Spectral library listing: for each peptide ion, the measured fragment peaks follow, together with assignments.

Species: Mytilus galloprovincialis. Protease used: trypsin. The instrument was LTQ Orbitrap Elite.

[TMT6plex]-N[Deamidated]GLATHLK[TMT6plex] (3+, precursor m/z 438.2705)
489.360 [100] "y2+"
376.276 [76] "y1+"
110.069 [71]
586.339 [60] "b4+"
515.303 [54] "b3+"
251.248 [43]
230.170 [43] "intact tag"
345.197 [43] "b1+"
255.248 [41]
253.254 [37]
487.308 [34] "a3+"
669.377 [30] "b5-H2O+"
253.241 [30]
255.261 [29]
687.388 [29] "b5+"
257.267 [28]
257.255 [28]
402.219 [28] "b2+"
259.262 [28]
259.274 [26]
558.346 [26] "a4+"
659.392 [18] "a5+"
626.418 [17] "y3+"
248.181 [15]
223.155 [12] "internal-HL-CO"
643.359 [9]
251.150 [6] "internal-HL"
273.212 [5]
727.464 [5] "y4+"
313.714 [5] "y3++"
239.115 [5] "internal-TH"
445.768 [5]
211.119 [5] "internal-TH-CO"
331.254 [4]
167.093 [4]
193.109 [3]
443.306 [3]
506.317 [3]
195.088 [3]
175.119 [3]
335.242 [3]
499.342 [3]
488.357 [2]
990.690 [2]
359.249 [2] "y1-NH3+"
178.134 [2]
221.160 [2]
166.061 [2]
796.443 [2]
1136.369 [2]
188.160 [2]
1140.834 [2]
1199.402 [2]
1261.636 [2]
197.128 [2]
136.076 [2]
1006.451 [2]
1028.661 [2]
1065.221 [2]
542.004 [2]
186.153 [2]
680.984 [2]
924.592 [2]
176.159 [2]
Chance of being right: 99%

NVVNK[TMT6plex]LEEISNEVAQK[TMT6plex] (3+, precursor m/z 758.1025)
186.124 [100] "a2+"
575.371 [98] "y3+"
230.170 [89] "intact tag"
214.119 [55] "b2+"
674.439 [45] "y4+"
255.248 [43]
376.276 [42] "y1+"
504.334 [39] "y2+"
259.274 [39]
257.268 [35]
259.262 [35]
253.255 [31]
255.261 [29]
253.242 [28]
571.375 [26] "internal-VNK[TMT6plex]"
843.479 [26]
1026.614 [19] "b7+"
472.308 [18] "internal-NK[TMT6plex]"
714.432 [18] "internal-NK[TMT6plex]LE"
1004.555 [17] "y7+"
784.487 [17] "b5+"
803.482 [16] "y5+"
141.102 [16]
813.502 [16]
942.540 [13]
1155.647 [12] "b8+"
487.308 [12] "y2-NH3+"
330.270 [11]
785.476 [11] "y5-H2O+"
585.393 [10] "internal-NK[TMT6plex]L"
1808.671 [10]
1648.355 [9]
215.139 [9]
1935.595 [9]
244.093 [9] "internal-NE"
1937.172 [8]
684.463 [8] "internal-VNK[TMT6plex]L"
1711.870 [8]
914.547 [8]
1739.010 [8]
169.097 [8]
1431.485 [8]
1021.917 [8]
1727.804 [7]
314.097 [7]
201.124 [7] "internal-IS"
543.383 [7]
1597.217 [7]
1292.329 [7]
1263.935 [7]
313.245 [7]
1127.661 [7] "a8+"
691.712 [7]
1235.452 [6]
1214.689 [6]
313.186 [6] "b3+"
740.909 [6]
916.382 [6]
102.055 [6] "imm(E)"
869.571 [6]
331.125 [6] "internal-SNE"
1014.891 [6]
735.286 [6]
406.990 [6]
Chance of being right: 99%

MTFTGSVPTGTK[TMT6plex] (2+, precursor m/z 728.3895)
732.445 [100] "y5+"
230.170 [45] "intact tag"
255.248 [42]
253.241 [41]
257.267 [41]
253.254 [39]
120.080 [38] "imm(F)"
259.274 [37]
259.262 [35]
255.261 [32]
635.391 [29] "y4+"
534.344 [28] "y3+"
376.275 [22] "y1+"
221.128 [20]
215.085 [18] "b2-H2O+"
249.123 [17]
160.079 [15]
228.098 [13] "internal-TGS-H2O"
205.100 [12] "a2+"
233.095 [11] "b2+"
477.324 [10] "y2+"
231.112 [9]
136.075 [8]
362.153 [8] "b3-H2O+"
375.166 [7]
714.435 [7] "y5-H2O+"
246.108 [6] "internal-TGS"
607.340 [6]
104.052 [6] "imm(M)"
248.180 [6]
288.134 [6] "internal-FTG-H2O"
831.510 [5] "y6+"
688.414 [5]
645.375 [4]
476.213 [4]
601.352 [4]
176.107 [4]
110.071 [4]
351.311 [4]
332.160 [4] "internal-TFT-H2O"
731.442 [4]
833.396 [4]
159.076 [3]
226.119 [3]
269.132 [3]
472.308 [3]
327.167 [3]
771.322 [3]
975.563 [3] "y8+"
458.204 [3]
330.270 [3]
287.142 [3]
357.156 [3]
259.148 [3]
373.152 [3]
203.118 [3]
589.242 [3]
350.172 [2] "internal-TFT"
348.155 [2]
407.193 [2] "internal-TFTG"
171.113 [2]
918.540 [2] "y7+"
306.145 [2] "internal-FTG"
617.382 [2] "y4-H2O+"
Chance of being right: 99%

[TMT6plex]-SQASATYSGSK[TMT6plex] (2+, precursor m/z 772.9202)
251.247 [100]
253.255 [93]
445.807 [90]
253.242 [85]
230.170 [69] "intact tag"
445.634 [44]
1389.699 [24]
603.330 [22] "b4+"
516.299 [20] "b3+"
674.366 [15] "b5+"
317.202 [14] "b1+"
871.473 [13] "y6+"
607.361 [13] "y4+"
520.331 [11] "y3+"
770.423 [10] "y5+"
577.409 [10]
376.277 [9] "y1+"
417.266 [8] "a2+"
473.329 [8]
186.154 [8]
575.335 [7] "a4+"
463.308 [7] "y2+"
646.372 [7] "a5+"
173.150 [6]
1371.693 [6]
488.303 [6] "a3+"
1173.696 [6]
1029.535 [6] "y8+"
1357.439 [6]
1446.675 [6]
1289.314 [5]
1228.641 [5] "y10+"
1178.559 [5]
1008.665 [5]
1159.427 [5]
775.417 [5] "b6+"
444.612 [5]
943.509 [5]
1213.727 [5]
898.996 [4]
913.944 [4]
451.800 [4]
845.565 [4]
195.339 [4]
757.407 [4] "b6-H2O+"
408.913 [3]
507.271 [3]
339.238 [3]
547.254 [3]
427.250 [3] "b2-H2O+"
313.151 [3]
457.897 [3]
368.970 [3]
349.740 [3]
259.899 [3]
316.278 [3]
172.791 [3]
238.677 [3]
257.904 [3]
336.291 [3]
222.945 [3]
213.714 [3]
119.092 [3]
227.787 [3]
Chance of being right: 99%

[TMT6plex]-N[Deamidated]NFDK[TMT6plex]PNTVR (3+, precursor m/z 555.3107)
255.249 [100]
257.255 [89]
253.254 [86]
251.248 [86]
259.262 [81]
253.242 [81]
255.261 [79]
230.170 [79] "intact tag"
259.274 [77]
721.335 [45] "b4+"
175.119 [40] "y1+"
1078.592 [26] "b5+"
586.330 [24] "y5+"
943.586 [22] "y6+"
1289.687 [18] "b7+"
1508.797 [17]
345.197 [16] "b1+"
1349.660 [16]
1505.786 [15]
459.240 [15] "b2+"
1355.681 [14]
786.464 [13]
955.538 [12]
1353.688 [11]
606.307 [10] "b3+"
952.525 [9]
738.361 [9]
376.275 [8]
120.081 [8] "imm(F)"
569.304 [8] "y5-NH3+"
1362.740 [8]
330.270 [8]
188.160 [7]
788.468 [7]
212.103 [7]
273.213 [7]
313.150 [7] "internal-PNT"
158.092 [7] "y1-NH3+"
186.153 [7]
921.467 [6]
173.128 [5]
1319.716 [5] "y9+"
578.314 [5] "a3+"
1050.593 [5] "a5+"
274.187 [5] "y2+"
173.150 [5]
1162.587 [5]
1351.646 [5]
1277.609 [5]
375.235 [5] "y3+"
1347.667 [4]
1164.594 [4]
785.462 [4]
923.467 [4]
116.071 [4]
985.700 [4]
754.398 [4]
351.312 [4]
472.252 [4] "y4-NH3+"
295.140 [4] "internal-PNT-H2O"
444.266 [4]
301.244 [4]
745.384 [4]
431.244 [4] "a2+"
Chance of being right: 98%